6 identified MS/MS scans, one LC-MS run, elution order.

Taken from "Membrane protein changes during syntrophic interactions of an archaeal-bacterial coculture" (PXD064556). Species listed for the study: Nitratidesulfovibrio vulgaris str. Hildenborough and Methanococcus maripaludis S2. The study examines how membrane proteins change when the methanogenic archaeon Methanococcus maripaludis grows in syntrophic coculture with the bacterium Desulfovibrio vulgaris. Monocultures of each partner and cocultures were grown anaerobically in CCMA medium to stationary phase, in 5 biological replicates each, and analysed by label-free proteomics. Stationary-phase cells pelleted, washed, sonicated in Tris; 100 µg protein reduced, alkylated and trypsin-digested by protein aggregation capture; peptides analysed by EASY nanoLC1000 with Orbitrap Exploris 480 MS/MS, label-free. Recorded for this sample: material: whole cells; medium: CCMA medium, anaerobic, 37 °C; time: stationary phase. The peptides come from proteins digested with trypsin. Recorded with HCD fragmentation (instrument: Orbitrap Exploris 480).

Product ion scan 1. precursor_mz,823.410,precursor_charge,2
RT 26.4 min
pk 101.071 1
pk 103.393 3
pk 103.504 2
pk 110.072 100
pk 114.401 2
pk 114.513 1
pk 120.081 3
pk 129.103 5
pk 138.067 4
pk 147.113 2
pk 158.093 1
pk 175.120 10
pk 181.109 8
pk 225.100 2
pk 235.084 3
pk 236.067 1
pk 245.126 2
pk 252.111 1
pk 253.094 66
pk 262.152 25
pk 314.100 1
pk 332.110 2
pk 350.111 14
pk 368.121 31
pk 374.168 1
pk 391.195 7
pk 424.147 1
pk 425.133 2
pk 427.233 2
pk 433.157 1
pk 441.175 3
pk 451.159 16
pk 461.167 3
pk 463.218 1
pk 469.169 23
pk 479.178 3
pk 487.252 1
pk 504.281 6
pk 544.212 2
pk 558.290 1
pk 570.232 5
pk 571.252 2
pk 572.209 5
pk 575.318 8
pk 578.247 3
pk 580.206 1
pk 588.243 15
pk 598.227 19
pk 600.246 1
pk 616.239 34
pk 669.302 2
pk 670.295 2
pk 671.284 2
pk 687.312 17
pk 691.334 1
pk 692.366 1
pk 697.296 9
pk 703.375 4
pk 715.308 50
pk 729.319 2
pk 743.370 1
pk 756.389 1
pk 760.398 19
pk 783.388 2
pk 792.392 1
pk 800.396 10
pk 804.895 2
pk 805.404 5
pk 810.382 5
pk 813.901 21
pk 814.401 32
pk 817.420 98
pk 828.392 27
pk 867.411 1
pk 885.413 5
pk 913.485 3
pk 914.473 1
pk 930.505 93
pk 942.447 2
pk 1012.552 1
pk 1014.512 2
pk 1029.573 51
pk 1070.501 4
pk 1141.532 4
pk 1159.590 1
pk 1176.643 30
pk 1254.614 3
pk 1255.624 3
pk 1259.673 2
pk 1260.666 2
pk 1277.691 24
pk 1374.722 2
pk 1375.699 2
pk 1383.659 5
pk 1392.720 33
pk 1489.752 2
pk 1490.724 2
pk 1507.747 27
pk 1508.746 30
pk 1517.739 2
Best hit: HDDTFVLGGQALESR picked at isotope +1
Posterior probability: 0.99
Chemical formula: C70H109N21O25; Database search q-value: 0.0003
Peak assignments: 175.120: y1, 262.152: y2, 391.195: y3, 504.281: y4, 575.318: y5, 703.375: y6, 760.398: y7, 817.420: y8, 930.505: y9, 1029.573: y10, 1176.643: y11, 1277.691: y12, 1392.720: y13, 1507.747: y14, 253.094: b2, 368.121: b3, 469.169: b4, 616.239: b5, 715.308: b6, 828.392: b7, 885.413: b8, 1070.501: b10, 1141.532: b11, 1254.614: b12, 1383.659: b13, 158.093: y1-NH3, 245.126: y2-NH3, 374.168: y3-NH3, 487.252: y4-NH3, 558.290: y5-NH3, 743.370: y7-NH3, 800.396: y8-NH3, 913.485: y9-NH3, 1012.552: y10-NH3, 1259.673: y12-H2O, 1260.666: y12-NH3, 1375.699: y13-NH3, 1490.724: y14-NH3, 235.084: b2-H2O, 350.111: b3-H2O, 451.159: b4-H2O, 598.227: b5-H2O, 697.296: b6-H2O, 810.382: b7-H2O, 867.411: b8-H2O, 225.100: a2, 441.175: a4, 588.243: a5, 687.312: a6, 813.901: precursor-H2O²⁺, 314.100: internal DDT-H2O, 332.110: internal DDT, 463.218: internal DTFV, 479.178: internal DDTF, 101.071: immonium Q, 110.072: immonium H, 120.081: immonium F, 814.401: precursor-H2O²⁺ isotope, 1255.624: b12 isotope, 1508.746: y14 isotope

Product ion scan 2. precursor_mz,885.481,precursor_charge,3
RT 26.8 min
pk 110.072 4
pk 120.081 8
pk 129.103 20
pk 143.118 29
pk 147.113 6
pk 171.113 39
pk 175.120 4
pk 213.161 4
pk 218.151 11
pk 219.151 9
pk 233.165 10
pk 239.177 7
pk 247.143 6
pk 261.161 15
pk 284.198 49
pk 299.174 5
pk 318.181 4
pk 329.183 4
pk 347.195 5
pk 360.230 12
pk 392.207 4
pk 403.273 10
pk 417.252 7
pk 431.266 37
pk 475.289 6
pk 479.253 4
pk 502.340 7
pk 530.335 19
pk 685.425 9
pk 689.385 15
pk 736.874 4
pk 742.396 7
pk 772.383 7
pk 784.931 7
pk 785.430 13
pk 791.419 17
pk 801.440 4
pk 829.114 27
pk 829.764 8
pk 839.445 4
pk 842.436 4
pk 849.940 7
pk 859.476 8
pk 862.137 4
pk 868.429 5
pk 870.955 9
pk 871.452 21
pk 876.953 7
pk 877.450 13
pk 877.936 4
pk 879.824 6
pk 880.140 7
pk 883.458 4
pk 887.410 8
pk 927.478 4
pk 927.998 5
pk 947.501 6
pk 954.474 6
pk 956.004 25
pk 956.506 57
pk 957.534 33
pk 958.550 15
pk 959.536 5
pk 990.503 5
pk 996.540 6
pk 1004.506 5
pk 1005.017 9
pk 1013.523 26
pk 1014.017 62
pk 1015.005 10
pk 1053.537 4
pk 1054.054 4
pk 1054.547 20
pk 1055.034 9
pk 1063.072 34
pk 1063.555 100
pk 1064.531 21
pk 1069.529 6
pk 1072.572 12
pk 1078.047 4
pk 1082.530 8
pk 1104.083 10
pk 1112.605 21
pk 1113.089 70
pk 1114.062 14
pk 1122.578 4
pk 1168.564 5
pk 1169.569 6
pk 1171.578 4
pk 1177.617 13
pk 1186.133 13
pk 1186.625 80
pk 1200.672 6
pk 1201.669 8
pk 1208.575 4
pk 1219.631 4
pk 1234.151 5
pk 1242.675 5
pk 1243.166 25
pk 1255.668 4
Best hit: AVIFVVDGLGDRPDKN[Deamidated]GNTPLKEAK
Posterior probability: 0.98
Chemical formula: C117H192N32O38; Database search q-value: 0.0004
Peak assignments: 147.113: y1, 218.151: y2, 347.195: y3, 475.289: y4, 685.425: y6, 957.534: y9, 1072.572: y10, 1200.672: y11, 784.931: y14²⁺, 842.436: y15²⁺, 870.955: y16²⁺, 927.478: y17²⁺, 956.004: y18²⁺, 1013.523: y19²⁺, 1186.133: y22²⁺, 171.113: b2, 284.198: b3, 431.266: b4, 530.335: b5, 801.440: b8, 1242.675: b12, 129.103: y1-H2O, 329.183: y3-H2O, 1054.547: y10-H2O, 947.501: y18-NH3²⁺, 1004.506: y19-H2O²⁺, 1005.017: y19-NH3²⁺, 1054.054: y20-H2O²⁺, 1104.083: y21-NH3²⁺, 1177.617: y22-NH3²⁺, 1234.151: y23-NH3²⁺, 143.118: a2, 403.273: a4, 502.340: a5, 360.230: internal VIF, 120.081: immonium F, 785.430: y14²⁺ isotope, 1014.017: y19²⁺ isotope, 1201.669: y11 isotope

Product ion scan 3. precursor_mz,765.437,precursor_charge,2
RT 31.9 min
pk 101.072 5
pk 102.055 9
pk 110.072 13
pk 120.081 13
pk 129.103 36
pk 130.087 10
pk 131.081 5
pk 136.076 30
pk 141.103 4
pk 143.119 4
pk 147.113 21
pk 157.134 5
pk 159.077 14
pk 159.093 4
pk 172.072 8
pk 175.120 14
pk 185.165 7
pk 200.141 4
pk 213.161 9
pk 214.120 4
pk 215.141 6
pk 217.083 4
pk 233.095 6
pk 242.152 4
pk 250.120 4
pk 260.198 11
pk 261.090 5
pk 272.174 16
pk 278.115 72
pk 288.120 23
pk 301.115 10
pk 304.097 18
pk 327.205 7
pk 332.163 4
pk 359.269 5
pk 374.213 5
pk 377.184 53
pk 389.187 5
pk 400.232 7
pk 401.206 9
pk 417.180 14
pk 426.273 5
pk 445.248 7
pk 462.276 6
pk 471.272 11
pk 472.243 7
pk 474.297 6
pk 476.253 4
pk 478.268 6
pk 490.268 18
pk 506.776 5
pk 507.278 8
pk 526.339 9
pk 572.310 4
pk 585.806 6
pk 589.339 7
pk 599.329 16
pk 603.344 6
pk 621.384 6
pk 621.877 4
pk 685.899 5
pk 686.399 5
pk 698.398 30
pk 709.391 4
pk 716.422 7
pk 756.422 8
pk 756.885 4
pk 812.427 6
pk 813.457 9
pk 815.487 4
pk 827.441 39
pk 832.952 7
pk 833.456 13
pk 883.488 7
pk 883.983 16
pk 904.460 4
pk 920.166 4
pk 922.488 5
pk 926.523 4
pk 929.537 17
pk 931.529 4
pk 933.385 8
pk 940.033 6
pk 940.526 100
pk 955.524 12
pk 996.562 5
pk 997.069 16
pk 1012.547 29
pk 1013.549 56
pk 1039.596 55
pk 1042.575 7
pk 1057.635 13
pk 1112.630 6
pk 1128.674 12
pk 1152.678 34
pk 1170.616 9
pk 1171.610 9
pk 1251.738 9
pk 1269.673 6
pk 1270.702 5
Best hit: SAELAKNVLEDVIK picked at isotope +1
Posterior probability: 0.99
Chemical formula: C67H117N17O23; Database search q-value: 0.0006
Peak assignments: 147.113: y1, 260.198: y2, 359.269: y3, 474.297: y4, 603.344: y5, 716.422: y6, 815.487: y7, 929.537: y8, 1057.635: y9, 1128.674: y10, 621.384: y11²⁺, 685.899: y12²⁺, 159.077: b2, 288.120: b3, 401.206: b4, 472.243: b5, 813.457: b8, 926.523: b9, 1170.616: b11, 585.806: b11²⁺, 1269.673: b12, 129.103: y1-H2O, 130.087: y1-NH3, 698.398: y6-H2O, 131.081: a2, 756.422: precursor-NH3²⁺, 327.205: internal NVL, 102.055: immonium E, 686.399: y12²⁺ isotope, 1171.610: b11 isotope
Likely co-fragmented peptide: YNVLVLEVQAQPR (2+), giving 175.120: y1, 272.174: y2, 278.115: b2, 377.184: b3, 400.232: y3, 471.272: y4, 490.268: b4, 589.339: b5, 599.329: y5, 827.441: y7, 940.526: y8, 1039.596: y9, 1152.678: y10

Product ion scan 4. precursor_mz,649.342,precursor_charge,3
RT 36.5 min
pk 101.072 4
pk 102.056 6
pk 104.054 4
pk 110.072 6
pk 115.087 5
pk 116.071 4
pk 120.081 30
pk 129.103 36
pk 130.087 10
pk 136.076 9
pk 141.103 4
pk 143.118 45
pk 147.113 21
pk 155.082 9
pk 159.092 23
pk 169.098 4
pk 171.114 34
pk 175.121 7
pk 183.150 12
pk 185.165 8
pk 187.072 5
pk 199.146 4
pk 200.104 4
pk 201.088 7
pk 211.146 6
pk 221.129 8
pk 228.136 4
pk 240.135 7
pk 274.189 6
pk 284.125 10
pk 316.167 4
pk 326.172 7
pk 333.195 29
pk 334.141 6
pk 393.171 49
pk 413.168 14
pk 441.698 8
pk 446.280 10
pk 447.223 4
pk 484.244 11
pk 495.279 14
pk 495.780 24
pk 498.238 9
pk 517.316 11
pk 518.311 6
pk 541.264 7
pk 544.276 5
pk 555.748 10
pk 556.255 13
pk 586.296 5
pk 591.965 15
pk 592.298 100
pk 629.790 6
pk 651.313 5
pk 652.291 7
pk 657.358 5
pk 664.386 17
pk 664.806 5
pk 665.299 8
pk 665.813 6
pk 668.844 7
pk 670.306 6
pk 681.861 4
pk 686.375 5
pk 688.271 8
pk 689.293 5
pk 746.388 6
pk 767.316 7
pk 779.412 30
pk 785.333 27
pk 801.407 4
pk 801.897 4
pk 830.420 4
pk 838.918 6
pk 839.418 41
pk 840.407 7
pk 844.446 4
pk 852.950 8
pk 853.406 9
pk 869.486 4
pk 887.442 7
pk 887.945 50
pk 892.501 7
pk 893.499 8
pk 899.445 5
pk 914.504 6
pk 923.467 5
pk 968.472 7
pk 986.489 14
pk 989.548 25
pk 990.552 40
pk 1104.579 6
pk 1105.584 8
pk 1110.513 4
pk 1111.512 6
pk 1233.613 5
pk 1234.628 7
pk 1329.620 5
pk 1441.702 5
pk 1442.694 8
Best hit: VAPGEEKEDPLDFALWK picked at isotope +2
Posterior probability: 0.90
Chemical formula: C90H134N20O28; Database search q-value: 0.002
Peak assignments: 147.113: y1, 333.195: y2, 446.280: y3, 517.316: y4, 664.386: y5, 779.412: y6, 892.501: y7, 989.548: y8, 495.279: y8²⁺, 1104.579: y9, 1233.613: y10, 838.918: y14²⁺, 887.442: y15²⁺, 591.965: y15³⁺, 171.114: b2, 840.407: b8, 899.445: b16²⁺, 129.103: y1-H2O, 130.087: y1-NH3, 316.167: y2-NH3, 544.276: y9-NH3²⁺, 801.407: y13-H2O²⁺, 801.897: y13-NH3²⁺, 143.118: a2, 284.125: internal PGE, 326.172: internal DPL, 334.141: internal DFA, 413.168: internal PGEE, 447.223: internal LDFA, 541.264: internal PGEEK, 670.306: internal PGEEKE, 102.056: immonium E, 120.081: immonium F, 159.092: immonium W, 495.780: y8²⁺ isotope, 592.298: y15³⁺ isotope, 839.418: y14²⁺ isotope, 887.945: y15²⁺ isotope, 893.499: y7 isotope, 990.552: y8 isotope, 1105.584: y9 isotope

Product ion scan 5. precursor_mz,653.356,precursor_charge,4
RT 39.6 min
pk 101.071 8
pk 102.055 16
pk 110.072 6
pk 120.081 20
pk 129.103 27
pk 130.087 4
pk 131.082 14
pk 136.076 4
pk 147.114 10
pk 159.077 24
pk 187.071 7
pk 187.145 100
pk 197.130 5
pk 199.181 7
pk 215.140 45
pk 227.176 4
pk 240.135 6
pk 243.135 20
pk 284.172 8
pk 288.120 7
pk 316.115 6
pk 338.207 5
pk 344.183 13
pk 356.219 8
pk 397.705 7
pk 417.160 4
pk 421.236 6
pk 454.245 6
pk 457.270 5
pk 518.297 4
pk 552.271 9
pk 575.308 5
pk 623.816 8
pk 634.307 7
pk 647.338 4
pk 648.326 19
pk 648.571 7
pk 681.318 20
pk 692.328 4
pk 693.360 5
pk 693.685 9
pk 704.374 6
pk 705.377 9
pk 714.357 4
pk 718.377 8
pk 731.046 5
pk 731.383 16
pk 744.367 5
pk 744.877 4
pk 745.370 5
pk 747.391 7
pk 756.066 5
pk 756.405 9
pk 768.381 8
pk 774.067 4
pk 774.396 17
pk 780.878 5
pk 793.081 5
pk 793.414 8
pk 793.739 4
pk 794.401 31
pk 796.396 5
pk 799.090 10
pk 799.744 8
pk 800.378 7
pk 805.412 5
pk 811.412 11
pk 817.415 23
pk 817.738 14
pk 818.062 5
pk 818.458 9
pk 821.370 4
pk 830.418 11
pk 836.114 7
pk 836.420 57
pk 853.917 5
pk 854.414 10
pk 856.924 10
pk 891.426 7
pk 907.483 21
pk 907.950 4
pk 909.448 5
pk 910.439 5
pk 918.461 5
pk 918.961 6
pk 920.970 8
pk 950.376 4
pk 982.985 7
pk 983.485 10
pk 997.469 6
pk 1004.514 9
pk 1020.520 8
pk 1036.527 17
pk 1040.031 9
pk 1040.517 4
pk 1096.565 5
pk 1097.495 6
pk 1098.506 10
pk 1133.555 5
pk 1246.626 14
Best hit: TLELLAQKLGDYDIEILEMHHK picked at isotope +1
Posterior probability: 0.98
Chemical formula: C117H189N29O36S; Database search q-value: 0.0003
Peak assignments: 147.114: y1, 284.172: y2, 421.236: y3, 552.271: y4, 681.318: y5, 794.401: y6, 397.705: y6²⁺, 907.483: y7, 454.245: y7²⁺, 1036.527: y8, 575.308: y9²⁺, 714.357: y11²⁺, 800.378: y13²⁺, 856.924: y14²⁺, 920.970: y15²⁺, 1020.520: y17²⁺, 718.377: y18³⁺, 756.066: y19³⁺, 799.090: y20³⁺, 215.140: b2, 344.183: b3, 457.270: b4, 129.103: y1-H2O, 130.087: y1-NH3, 1246.626: y10-H2O, 623.816: y10-H2O²⁺, 197.130: b2-H2O, 187.145: a2, 338.207: internal LEL-H2O, 356.219: internal LEL, 101.071: immonium Q, 102.055: immonium E, 110.072: immonium H, 136.076: immonium Y, 756.405: y19³⁺ isotope

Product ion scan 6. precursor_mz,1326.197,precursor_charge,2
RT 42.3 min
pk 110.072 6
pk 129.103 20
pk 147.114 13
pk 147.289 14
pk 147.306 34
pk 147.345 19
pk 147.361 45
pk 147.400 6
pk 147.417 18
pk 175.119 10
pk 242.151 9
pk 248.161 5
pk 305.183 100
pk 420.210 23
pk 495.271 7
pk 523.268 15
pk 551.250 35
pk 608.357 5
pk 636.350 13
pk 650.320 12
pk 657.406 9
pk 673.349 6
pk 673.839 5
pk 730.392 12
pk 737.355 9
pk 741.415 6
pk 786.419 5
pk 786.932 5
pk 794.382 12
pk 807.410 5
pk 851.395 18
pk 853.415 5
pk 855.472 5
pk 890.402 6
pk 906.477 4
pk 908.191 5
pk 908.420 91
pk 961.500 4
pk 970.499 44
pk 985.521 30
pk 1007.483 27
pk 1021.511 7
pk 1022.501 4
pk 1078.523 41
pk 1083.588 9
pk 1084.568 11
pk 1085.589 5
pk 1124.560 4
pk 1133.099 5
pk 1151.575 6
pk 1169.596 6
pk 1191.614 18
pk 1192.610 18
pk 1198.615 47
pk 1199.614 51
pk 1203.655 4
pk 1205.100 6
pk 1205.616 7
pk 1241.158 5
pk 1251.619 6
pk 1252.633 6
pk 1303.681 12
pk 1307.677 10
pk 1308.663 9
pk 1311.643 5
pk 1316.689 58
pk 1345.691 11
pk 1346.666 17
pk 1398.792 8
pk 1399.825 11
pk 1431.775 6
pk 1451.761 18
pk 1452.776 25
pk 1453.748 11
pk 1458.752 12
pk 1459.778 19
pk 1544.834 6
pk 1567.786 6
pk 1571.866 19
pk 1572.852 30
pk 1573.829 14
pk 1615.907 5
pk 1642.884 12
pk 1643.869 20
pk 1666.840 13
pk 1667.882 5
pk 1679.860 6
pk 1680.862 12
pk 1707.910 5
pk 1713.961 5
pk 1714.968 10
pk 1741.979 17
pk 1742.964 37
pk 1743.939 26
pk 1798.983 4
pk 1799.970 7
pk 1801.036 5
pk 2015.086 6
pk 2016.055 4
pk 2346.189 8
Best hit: AVALTRENDIDFLLAVGGGSVMDGTK picked at isotope +2
Posterior probability: 0.99
Chemical formula: C114H189N31O39S; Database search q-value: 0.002
Peak assignments: 147.114: y1, 248.161: y2, 305.183: y3, 420.210: y4, 551.250: y5, 650.320: y6, 737.355: y7, 794.382: y8, 851.395: y9, 908.420: y10, 1007.483: y11, 1078.523: y12, 1191.614: y13, 1451.761: y15, 1679.860: y17, 242.151: b3, 741.415: b7, 855.472: b8, 970.499: b9, 1083.588: b10, 1198.615: b11, 1345.691: b12, 1458.752: b13, 1571.866: b14, 786.419: b14²⁺, 1642.884: b15, 1741.979: b16, 1798.983: b17, 129.103: y1-H2O, 890.402: y10-H2O, 1192.610: b24-H2O²⁺, 1713.961: a16, 1316.689: precursor-NH3²⁺, 1199.614: b11 isotope, 1452.776: y15 isotope, 1680.862: y17 isotope, 1714.968: a16 isotope